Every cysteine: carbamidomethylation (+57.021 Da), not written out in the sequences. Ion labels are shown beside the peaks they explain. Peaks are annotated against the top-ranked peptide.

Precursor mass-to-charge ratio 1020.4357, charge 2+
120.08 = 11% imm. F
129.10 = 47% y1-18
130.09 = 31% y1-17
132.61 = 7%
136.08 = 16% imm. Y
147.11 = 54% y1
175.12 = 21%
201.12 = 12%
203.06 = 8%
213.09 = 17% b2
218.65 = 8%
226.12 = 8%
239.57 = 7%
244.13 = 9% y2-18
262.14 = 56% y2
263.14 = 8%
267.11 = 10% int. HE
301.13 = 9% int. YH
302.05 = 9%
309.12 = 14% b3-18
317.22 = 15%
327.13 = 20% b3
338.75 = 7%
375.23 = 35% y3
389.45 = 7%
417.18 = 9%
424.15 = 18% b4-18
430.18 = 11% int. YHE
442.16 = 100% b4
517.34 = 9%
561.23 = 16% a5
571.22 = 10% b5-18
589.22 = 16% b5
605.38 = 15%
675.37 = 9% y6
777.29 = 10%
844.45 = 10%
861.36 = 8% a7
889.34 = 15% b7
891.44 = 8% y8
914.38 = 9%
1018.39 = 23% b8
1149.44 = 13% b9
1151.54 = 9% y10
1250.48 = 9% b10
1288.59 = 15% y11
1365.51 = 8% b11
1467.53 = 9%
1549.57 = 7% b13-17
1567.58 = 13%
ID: (+26)-EGNDFYHEMTDSNVLDK (confidence 85%)
Modified residues: an acetaldehyde adduct on the N-terminus | Precursor error: -0.5 ppm | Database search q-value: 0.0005 | Protein match: ATP synthase subunit beta (atpD, B4F0E7) | Position in protein: 186-202 | Species: Proteus mirabilis | Observed mass: 2038.857 Da | Residues whose order the peaks leave open: E1-G2, S12-V14

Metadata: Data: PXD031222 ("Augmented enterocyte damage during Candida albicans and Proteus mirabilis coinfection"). The study's record names Candida albicans and Proteus mirabilis HI4320. The sample: strain: HI4320; medium: KBM cell culture medium; treatment: none (unconditioned medium); time: 5 h. The proteins were cleaved with trypsin. These spectra were measured on Q Exactive HF.